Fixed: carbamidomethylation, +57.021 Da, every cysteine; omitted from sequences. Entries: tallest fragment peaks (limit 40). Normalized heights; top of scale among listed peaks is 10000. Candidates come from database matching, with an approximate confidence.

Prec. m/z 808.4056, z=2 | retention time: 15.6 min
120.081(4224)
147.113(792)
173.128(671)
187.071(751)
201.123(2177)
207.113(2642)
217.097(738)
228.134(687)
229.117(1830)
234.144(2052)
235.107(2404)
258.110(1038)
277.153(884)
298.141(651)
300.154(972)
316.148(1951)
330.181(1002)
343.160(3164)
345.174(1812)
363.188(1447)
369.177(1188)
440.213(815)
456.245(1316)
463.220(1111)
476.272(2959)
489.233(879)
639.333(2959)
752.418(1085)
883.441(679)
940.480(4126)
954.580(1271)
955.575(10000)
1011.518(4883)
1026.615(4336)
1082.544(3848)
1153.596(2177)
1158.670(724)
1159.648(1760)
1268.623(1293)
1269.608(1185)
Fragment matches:
| m/z | ion |
|---|---|
| 147.113 | y1 |
| 234.144 | y2 |
| 363.188 | y3 |
| 476.272 | y4 |
| 639.333 | y5 |
| 752.418 | y6 |
| 940.480 | y8 |
| 1011.518 | y9 |
| 1082.544 | y10 |
| 1153.596 | y11 |
| 1268.623 | y12 |
| 235.107 | b2 |
| 463.220 | b4 |
| 345.174 | y3-H2O |
| 217.097 | b2-H2O |
| 330.181 | b3-H2O |
| 207.113 | a2 |
| 173.128 | int(SL-CO) |
| 187.071 | int(DA) |
| 201.123 | int(SL) |
| 229.117 | int(LD) |
| 258.110 | int(DAA) |
| 277.153 | int(LY) |
| 298.141 | int(SLD-H2O) |
| 300.154 | int(LDA) |
| 316.148 | int(SLD) |
| 120.081 | imm. F |
Call: FSLDAAAGMLYLESK - 99%
Chemical formula: C73H114N16O23S
Precursor mass error: +0.2 ppm
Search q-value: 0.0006
Precursor neutral mass: 1614.797 Da

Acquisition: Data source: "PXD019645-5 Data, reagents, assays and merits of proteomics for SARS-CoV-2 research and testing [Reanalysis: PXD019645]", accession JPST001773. Protease for the digest: trypsin. Spectrometer: Orbitrap Fusion Lumos.